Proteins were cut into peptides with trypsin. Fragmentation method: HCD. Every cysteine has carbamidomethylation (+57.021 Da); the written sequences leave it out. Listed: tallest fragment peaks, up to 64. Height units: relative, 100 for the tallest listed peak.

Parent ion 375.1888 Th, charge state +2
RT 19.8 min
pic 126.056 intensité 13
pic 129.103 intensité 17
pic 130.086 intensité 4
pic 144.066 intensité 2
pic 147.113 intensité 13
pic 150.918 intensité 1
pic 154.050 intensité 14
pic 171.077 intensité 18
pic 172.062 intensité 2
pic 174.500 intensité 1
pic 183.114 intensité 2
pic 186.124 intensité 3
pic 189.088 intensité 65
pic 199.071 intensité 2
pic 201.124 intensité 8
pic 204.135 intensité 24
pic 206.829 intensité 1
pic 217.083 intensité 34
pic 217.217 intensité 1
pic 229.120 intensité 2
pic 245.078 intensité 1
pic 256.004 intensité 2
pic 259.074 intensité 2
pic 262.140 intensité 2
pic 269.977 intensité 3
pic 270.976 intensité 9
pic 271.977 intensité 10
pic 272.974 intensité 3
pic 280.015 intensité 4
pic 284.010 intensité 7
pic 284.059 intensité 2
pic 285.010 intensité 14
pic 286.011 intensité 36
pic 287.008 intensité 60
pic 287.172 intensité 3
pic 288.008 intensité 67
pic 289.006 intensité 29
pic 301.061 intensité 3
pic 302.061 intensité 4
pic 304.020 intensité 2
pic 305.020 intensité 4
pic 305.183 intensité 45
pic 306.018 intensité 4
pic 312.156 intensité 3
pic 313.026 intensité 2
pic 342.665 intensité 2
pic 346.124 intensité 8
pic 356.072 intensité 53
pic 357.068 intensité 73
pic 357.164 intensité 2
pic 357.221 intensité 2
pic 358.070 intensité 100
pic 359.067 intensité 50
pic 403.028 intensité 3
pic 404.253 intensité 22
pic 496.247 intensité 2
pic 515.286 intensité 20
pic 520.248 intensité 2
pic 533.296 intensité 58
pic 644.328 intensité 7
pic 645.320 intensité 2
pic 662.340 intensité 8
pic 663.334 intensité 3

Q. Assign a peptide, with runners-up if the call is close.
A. SEEVTGK 0.99

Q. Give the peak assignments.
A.
129.103: y1-H2O
130.086: y1-NH3
147.113: y1
186.124: y2-H2O
189.088: a2
199.071: b2-H2O
204.135: y2
217.083: b2
287.172: y3-H2O
305.183: y3
346.124: b3
404.253: y4
515.286: y5-H2O
533.296: y5
644.328: y6-H2O
662.340: y6

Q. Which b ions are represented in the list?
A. b2 and b3.

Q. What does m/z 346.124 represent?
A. It is b3 at m/z 346.124: the first 3 residues (SEE), charge 1+.

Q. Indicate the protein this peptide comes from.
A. Rho guanine nucleotide exchange factor 35 (ARHGEF35, A5YM69), residues 352 to 358; it is shared, with other genes numbering 1.